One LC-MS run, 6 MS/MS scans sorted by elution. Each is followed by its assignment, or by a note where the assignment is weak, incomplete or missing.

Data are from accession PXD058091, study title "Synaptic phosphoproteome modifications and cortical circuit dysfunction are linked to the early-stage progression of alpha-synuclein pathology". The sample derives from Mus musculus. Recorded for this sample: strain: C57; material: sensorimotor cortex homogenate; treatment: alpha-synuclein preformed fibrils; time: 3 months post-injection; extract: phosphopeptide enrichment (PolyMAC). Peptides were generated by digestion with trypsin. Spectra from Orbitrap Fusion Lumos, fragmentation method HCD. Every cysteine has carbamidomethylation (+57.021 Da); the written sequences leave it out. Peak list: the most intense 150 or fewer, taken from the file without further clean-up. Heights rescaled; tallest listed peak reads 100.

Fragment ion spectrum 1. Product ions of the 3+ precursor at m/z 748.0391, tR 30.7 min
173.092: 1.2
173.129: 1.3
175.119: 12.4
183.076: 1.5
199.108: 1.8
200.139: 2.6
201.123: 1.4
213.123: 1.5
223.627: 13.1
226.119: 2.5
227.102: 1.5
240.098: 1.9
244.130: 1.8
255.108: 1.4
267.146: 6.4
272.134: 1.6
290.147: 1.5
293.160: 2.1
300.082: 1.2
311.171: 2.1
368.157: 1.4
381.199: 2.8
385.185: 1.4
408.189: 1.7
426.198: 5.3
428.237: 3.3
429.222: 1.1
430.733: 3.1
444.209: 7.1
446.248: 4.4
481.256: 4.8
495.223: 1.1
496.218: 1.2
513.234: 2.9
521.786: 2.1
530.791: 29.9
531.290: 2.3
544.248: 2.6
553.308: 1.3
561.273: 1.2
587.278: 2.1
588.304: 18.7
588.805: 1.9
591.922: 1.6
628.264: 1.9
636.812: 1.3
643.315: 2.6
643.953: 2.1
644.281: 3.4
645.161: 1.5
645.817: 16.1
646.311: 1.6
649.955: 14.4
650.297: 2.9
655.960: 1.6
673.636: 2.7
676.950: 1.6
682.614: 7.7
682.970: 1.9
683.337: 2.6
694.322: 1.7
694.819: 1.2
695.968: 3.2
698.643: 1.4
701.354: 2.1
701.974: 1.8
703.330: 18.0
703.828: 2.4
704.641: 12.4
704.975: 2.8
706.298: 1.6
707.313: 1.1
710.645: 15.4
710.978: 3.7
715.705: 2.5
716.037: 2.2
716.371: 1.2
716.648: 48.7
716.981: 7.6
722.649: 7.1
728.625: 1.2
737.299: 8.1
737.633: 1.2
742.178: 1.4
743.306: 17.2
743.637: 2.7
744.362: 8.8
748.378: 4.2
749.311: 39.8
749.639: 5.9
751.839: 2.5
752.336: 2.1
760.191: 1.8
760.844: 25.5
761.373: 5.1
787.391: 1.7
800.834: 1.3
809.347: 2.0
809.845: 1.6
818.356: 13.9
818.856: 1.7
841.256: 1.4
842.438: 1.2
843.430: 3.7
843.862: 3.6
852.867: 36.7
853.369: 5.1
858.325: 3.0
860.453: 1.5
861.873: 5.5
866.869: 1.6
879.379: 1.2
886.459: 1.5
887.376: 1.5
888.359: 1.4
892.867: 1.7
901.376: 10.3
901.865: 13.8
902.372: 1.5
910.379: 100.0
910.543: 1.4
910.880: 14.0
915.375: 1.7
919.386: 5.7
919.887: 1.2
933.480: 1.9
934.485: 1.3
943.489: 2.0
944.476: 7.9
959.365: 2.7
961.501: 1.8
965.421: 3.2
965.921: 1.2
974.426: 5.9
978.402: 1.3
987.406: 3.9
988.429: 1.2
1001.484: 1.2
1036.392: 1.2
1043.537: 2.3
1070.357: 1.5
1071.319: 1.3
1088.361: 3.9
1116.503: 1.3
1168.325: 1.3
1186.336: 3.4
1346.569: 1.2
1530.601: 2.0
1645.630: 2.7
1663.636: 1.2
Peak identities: no assignments
Assignment: no confident match

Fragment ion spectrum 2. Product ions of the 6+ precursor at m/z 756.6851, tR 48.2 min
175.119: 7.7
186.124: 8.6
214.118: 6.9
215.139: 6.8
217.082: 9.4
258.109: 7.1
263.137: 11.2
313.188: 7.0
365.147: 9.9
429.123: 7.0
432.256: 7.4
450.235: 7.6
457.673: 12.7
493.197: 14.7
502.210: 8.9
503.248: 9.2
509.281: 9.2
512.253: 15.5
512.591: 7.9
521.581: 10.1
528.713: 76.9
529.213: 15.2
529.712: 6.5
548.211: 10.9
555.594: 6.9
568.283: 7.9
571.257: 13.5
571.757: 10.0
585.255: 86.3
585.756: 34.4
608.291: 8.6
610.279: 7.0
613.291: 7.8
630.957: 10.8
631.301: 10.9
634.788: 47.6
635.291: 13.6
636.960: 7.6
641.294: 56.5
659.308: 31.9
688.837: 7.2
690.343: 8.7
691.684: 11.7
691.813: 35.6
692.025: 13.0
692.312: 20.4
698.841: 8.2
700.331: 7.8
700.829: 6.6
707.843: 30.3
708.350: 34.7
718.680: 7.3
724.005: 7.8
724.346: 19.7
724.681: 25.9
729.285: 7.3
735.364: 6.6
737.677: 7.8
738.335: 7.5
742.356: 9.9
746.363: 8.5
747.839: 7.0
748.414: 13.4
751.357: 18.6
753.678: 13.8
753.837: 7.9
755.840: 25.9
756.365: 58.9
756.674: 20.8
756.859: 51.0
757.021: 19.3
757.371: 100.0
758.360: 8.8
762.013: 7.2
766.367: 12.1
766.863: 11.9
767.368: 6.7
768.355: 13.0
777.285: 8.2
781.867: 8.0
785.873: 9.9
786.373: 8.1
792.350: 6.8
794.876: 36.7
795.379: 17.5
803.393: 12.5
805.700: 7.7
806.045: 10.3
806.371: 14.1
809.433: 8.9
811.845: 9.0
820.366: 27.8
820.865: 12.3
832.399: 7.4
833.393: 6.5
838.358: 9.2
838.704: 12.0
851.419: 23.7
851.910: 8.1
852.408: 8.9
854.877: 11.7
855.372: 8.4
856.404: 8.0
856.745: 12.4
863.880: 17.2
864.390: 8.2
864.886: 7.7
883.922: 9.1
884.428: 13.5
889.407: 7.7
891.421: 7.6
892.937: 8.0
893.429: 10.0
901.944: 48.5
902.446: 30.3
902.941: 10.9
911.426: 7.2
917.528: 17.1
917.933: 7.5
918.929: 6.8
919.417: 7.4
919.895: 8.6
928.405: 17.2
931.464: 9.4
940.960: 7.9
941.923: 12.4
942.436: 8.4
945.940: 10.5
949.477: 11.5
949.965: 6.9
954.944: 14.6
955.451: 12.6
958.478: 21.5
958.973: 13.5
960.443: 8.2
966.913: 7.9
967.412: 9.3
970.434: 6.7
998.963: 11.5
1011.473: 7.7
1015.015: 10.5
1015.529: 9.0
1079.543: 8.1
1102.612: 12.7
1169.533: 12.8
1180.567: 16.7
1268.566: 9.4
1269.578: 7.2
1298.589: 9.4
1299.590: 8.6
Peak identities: no assignments
Assignment: no confident match

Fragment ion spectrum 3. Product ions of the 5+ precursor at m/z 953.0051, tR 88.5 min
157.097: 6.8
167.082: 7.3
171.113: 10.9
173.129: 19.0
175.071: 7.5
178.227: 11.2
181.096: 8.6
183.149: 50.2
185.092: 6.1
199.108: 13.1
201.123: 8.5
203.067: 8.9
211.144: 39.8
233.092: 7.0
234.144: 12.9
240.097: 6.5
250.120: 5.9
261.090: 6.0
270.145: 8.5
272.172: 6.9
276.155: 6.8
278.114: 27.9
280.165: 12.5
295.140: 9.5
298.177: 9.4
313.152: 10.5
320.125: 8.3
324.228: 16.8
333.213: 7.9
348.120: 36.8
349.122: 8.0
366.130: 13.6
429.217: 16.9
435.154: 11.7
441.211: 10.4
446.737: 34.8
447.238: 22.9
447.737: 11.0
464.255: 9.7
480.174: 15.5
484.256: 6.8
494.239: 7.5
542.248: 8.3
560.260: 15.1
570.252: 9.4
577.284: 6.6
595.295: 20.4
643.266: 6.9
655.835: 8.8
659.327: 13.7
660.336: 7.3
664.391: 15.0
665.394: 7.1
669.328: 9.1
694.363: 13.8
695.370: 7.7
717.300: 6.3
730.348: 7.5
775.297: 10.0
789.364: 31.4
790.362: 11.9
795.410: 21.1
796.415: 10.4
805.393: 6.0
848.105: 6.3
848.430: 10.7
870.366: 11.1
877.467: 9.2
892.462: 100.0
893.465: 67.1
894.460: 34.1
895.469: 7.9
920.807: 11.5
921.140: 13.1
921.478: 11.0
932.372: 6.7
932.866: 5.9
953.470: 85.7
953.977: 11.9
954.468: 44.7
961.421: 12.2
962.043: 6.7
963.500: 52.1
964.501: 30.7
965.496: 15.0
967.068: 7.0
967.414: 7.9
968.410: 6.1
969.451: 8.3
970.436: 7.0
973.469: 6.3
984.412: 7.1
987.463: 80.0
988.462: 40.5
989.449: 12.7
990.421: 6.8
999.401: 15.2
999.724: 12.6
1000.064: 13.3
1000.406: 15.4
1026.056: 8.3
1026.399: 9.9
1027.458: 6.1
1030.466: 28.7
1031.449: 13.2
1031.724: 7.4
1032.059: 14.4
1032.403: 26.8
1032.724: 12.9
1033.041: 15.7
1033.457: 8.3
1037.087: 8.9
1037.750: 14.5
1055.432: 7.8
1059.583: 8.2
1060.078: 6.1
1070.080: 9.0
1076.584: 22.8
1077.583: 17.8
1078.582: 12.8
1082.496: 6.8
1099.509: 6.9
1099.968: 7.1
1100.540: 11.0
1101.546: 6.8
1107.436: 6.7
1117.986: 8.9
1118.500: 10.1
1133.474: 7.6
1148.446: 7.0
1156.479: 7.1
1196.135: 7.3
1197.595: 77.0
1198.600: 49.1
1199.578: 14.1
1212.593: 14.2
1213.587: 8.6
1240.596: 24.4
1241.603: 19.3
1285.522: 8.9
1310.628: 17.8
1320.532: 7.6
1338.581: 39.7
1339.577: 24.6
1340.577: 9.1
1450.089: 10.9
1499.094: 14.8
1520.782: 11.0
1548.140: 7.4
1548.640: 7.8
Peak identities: no assignments
Assignment: not identified

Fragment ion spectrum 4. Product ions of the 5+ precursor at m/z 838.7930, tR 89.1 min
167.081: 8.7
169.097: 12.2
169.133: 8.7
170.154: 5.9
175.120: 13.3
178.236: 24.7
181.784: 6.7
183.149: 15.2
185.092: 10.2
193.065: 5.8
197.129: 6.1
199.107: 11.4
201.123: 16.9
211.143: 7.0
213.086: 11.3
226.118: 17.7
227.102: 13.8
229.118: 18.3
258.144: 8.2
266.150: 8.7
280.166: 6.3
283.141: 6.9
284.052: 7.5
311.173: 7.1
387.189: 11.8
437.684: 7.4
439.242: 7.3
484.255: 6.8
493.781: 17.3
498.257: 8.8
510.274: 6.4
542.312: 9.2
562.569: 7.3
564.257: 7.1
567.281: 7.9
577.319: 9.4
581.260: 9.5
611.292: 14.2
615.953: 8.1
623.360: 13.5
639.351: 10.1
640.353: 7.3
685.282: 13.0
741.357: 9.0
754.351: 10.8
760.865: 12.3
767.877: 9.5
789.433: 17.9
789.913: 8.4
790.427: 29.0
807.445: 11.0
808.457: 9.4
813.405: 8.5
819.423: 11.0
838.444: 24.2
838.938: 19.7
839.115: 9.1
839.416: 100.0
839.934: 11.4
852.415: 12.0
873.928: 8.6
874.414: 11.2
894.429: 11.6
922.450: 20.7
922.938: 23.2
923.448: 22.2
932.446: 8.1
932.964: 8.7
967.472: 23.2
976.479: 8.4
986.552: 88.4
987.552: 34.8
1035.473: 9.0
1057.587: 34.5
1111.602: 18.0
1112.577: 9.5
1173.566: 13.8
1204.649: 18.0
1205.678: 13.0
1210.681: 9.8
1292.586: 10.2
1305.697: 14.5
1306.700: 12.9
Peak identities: 760.865 is y13 2+, 873.928 is y15 2+ +PE, 922.450 is y16 2+ +P, 169.097 is b2 +AP, 510.274 is b5 +MPL, 623.360 is b6 +L, 807.445 is b8 +PS, 258.144 is y2-H2O, 387.189 is y3-H2O, 789.433 is b8-H2O
Assignment: APMPLLPSPPPPEPESSEDPIS[Phospho]PPEPQDLSSSICKEEK selected as M+1 (very weak, 25%); or APMPLLPSPPPPEPESS[Phospho]EDPISPPEPQDLSSSICKEEK selected as M+1 (very weak, 15%); or APMPLLPSPPPPEPES[Phospho]SEDPISPPEPQDLSSSICKEEK selected as M+1 (very weak, 10%); or APMPLLPS[Phospho]PPPPEPESSEDPISPPEPQDLSSSICKEEK selected as M+1 (very weak, 10%); or other (weak, 40%)

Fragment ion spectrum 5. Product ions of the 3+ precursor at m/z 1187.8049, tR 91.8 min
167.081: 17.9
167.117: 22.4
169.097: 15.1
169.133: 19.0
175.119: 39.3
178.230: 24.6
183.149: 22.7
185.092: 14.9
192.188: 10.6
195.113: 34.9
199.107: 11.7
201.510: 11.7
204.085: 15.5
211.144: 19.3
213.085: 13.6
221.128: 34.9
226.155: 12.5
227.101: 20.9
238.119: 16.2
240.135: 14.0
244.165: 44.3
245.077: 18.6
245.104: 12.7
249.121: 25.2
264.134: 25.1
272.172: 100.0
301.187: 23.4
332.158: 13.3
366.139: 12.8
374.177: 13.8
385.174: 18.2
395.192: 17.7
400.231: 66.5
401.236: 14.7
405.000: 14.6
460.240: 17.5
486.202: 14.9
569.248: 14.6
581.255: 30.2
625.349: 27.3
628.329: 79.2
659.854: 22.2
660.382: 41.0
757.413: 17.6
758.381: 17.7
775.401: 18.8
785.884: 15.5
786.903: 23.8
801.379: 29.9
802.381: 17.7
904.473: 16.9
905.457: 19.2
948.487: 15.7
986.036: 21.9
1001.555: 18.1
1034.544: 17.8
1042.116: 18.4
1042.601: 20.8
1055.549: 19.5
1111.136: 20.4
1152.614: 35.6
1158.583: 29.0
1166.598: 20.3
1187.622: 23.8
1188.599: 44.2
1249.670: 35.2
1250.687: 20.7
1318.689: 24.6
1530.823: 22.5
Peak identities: 175.119 is y1 +R, 272.172 is y2 +P, 400.231 is y3 +Q, 660.382 is y5 +FI, 775.401 is y6 +D, 249.121 is b2 +TF, 757.413 is y6-H2O, 758.381 is y6-NH3, 332.158 is b3-H3PO4, 221.128 is a2, 401.236 is y3 M+1
Assignment: TFT[Phospho]PLPEFEQDEDDGEVTEDS[Phospho]DEDFIQPR selected as M+1 (weak, 40%); or TFT[Phospho]PLPEFEQDEDDGEVT[Phospho]EDSDEDFIQPR selected as M+1 (very weak, 30%); or TFTPLPEFEQDEDDGEVT[Phospho]EDS[Phospho]DEDFIQPR selected as M+1 (very weak, 10%); or other (very weak, 20%)

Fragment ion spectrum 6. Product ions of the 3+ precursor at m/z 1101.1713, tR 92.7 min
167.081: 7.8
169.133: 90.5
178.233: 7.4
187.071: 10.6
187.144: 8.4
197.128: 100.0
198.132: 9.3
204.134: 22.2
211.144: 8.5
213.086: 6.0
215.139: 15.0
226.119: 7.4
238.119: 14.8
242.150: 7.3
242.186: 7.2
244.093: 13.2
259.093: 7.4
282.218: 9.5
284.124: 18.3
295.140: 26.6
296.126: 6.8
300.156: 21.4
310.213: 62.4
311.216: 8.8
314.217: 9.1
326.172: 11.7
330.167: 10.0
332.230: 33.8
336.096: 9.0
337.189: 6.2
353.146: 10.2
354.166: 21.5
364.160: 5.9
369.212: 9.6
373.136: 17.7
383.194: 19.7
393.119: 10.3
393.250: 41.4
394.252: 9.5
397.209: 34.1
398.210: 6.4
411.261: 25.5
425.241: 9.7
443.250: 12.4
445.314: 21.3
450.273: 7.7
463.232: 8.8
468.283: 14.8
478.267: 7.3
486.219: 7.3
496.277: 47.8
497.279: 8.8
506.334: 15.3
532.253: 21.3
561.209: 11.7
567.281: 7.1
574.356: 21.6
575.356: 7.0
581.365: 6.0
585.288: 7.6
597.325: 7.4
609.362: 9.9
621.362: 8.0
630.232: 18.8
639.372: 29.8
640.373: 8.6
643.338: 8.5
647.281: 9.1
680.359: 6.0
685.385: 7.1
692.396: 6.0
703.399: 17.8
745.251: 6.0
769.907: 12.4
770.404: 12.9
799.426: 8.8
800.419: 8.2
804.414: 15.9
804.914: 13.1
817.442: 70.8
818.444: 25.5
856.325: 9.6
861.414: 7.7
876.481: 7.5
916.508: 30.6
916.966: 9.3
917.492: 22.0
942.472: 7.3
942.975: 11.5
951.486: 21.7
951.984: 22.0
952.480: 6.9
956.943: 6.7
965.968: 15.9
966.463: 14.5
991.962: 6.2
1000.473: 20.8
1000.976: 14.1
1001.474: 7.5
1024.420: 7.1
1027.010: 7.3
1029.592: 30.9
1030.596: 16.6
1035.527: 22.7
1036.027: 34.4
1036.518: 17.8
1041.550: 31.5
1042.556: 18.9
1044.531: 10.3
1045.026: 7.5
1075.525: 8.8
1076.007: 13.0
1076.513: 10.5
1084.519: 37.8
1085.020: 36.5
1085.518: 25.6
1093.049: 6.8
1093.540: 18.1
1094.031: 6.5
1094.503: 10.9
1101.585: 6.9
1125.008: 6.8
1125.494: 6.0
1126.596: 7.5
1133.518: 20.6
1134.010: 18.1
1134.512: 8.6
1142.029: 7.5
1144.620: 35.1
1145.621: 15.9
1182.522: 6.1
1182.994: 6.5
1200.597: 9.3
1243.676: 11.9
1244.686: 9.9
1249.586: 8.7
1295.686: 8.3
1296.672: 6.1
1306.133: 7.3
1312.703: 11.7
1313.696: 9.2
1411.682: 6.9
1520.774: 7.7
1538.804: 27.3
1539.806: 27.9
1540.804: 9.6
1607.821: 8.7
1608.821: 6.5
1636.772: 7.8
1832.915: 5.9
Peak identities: 204.134 is y2 +GK, 332.230 is y3 +K, 445.314 is y4 +L, 574.356 is y5 +E, 703.399 is y6 +E, 817.442 is y7 +N, 916.508 is y8 +V, 1029.592 is y9 +L, 1144.620 is y10 +D, 1636.772 is y14, 187.071 is b2 +AD, 300.156 is b3 +L, 397.209 is b4 +P, 496.277 is b5 +V, 609.362 is b6 +I, 314.217 is y3-H2O, 685.385 is y6-H2O, 799.426 is y7-H2O, 800.419 is y7-NH3, 1312.703 is y12-H3PO4, 1538.804 is y14-H3PO4, 769.907 is y14-H3PO4 2+, 965.968 is y17-H3PO4 2+, 478.267 is b5-H2O, 692.396 is b7-H2O, 369.212 is a4, 468.283 is a5, 581.365 is a6, 284.124 is internal DPA, 310.213 is internal LPV, 326.172 is internal DLP, 330.167 is internal TID, 336.096 is internal PAS[Phospho], 373.136 is internal NEE, 393.119 is internal S[Phospho]PQ, 411.261 is internal PVIT, 425.241 is internal DLPV, 443.250 is internal ITID, 486.219 is internal NEEL, 561.209 is internal PAS[Phospho]PQ, 639.372 is internal PVITID, 311.216 is internal LPV M+1, 398.210 is b4 M+1, 497.279 is b5 M+1, 575.356 is y5 M+1, 640.373 is internal PVITID M+1, 770.404 is y14-H3PO4 2+ M+1, 818.444 is y7 M+1, 966.463 is y17-H3PO4 2+ M+1, 1030.596 is y9 M+1, 1145.621 is y10 M+1, 1313.696 is y12-H3PO4 M+1, 1539.806 is y14-H3PO4 M+1, 1540.804 is y14-H3PO4 M+2
Assignment: ADLPVITIDPAS[Phospho]PQS[Phospho]PES[Phospho]VDLVNEELKGK (weak, 55%); or ADLPVIT[Phospho]IDPASPQS[Phospho]PES[Phospho]VDLVNEELKGK (very weak, 35%)
From protein: Sodium/hydrogen exchanger 1 (Slc9a1, Q61165)